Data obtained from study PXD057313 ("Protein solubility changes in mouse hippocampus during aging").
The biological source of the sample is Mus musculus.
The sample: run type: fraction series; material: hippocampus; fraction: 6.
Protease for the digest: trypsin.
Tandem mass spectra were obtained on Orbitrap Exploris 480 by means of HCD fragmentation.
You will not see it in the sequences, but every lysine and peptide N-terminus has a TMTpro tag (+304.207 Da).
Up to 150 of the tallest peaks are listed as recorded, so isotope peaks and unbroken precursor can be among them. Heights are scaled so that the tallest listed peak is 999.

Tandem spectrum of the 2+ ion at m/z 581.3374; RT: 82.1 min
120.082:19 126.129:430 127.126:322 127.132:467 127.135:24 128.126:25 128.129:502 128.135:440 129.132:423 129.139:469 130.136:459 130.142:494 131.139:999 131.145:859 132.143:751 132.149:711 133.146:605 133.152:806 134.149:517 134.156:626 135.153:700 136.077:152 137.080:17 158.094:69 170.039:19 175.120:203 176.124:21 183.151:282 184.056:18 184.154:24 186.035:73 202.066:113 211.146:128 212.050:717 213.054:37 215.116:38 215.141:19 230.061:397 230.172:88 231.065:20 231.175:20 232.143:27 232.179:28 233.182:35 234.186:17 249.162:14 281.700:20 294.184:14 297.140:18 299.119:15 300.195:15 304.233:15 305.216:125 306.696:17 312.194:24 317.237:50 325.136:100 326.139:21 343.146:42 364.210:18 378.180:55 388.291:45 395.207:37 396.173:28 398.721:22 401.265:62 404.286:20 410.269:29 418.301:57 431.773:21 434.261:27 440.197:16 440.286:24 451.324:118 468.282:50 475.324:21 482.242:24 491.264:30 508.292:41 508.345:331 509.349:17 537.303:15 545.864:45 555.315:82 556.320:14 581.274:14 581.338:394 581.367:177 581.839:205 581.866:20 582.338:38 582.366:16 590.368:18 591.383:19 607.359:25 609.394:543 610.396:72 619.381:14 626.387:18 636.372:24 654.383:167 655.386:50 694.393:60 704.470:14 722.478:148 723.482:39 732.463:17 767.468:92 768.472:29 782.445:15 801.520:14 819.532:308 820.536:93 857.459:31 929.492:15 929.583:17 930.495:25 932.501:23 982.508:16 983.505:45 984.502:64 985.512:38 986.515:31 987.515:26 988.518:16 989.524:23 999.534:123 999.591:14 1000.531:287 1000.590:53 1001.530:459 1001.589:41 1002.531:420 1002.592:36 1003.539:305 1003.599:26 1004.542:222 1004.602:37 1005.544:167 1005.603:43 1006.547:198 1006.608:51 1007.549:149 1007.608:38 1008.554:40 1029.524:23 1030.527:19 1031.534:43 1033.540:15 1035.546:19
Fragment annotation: 175.120 (y1); 232.143 (y2); 395.207 (y3); 508.292 (y4); 607.359 (y5); 694.393 (y6); 468.282 (b1); 555.315 (b2); 654.383 (b3); 767.468 (b4); 158.094 (y1-NH3); 215.116 (y2-NH3); 378.180 (y3-NH3); 491.264 (y4-NH3); 537.303 (b2-H2O); 636.372 (b3-H2O); 440.286 (a1); 626.387 (a3); 581.338 (prec++); 136.077 (Y immonium); 305.216 (tag ion); 126.129 (tag reporter); 127.126 (tag reporter); 127.132 (tag reporter); 127.135 (tag reporter); 128.126 (tag reporter); 128.129 (tag reporter); 128.135 (tag reporter); 129.132 (tag reporter); 129.139 (tag reporter); 130.136 (tag reporter); 130.142 (tag reporter); 131.139 (tag reporter); 131.145 (tag reporter); 132.143 (tag reporter); 132.149 (tag reporter); 133.146 (tag reporter); 133.152 (tag reporter); 134.149 (tag reporter); 134.156 (tag reporter); 135.153 (tag reporter); 137.080 (Y immonium M+1); 176.124 (y1 M+1); 556.320 (b2 M+1); 581.839 (prec++ M+1); 582.338 (prec++ M+2); 655.386 (b3 M+1); 768.472 (b4 M+1)
Ranked matches: {"YSVIYGR": 0.99}
Formula: C48[13C]7H85N11[15N]2O14 | Error: +7.6 ppm | Bond coverage: 6 of 6 | From protein: NGFI-A-binding protein 2 (Nab2, Q61127) | Protein's organism: Mus musculus | Residues whose order the peaks leave open: none